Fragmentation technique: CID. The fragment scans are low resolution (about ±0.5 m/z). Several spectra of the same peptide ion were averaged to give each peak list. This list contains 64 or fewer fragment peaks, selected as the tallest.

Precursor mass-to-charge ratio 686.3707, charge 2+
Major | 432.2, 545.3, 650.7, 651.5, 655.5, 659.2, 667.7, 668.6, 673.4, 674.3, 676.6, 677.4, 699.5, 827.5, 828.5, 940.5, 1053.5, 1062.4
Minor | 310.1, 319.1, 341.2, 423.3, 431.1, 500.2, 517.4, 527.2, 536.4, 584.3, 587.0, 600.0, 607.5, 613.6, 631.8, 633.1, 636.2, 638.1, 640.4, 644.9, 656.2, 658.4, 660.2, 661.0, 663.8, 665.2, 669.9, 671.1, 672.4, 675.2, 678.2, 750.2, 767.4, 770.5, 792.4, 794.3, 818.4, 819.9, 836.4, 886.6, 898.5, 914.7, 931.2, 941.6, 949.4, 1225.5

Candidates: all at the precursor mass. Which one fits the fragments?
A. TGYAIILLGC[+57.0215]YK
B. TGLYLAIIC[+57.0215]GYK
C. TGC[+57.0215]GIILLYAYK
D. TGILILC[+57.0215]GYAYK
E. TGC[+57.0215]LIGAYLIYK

E, TGC[+57.0215]LIGAYLIYK.

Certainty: confident
Assignments: y7 at 827.5, precursor-H2O++ at 677.4, b5 at 545.3, y8 at 940.5, b7 at 673.4, y7 isotope at 828.5, y5 at 699.5, b4 at 432.2, y6 at 770.5, y10++ at 607.5, b5-H2O at 527.2, y4 at 536.4, a5 at 517.4, y2 at 310.1, y8 isotope at 941.6, y3 at 423.3, b8 at 836.4, b9 at 949.4, b3 at 319.1, b6-H2O at 584.3, b8-H2O at 818.4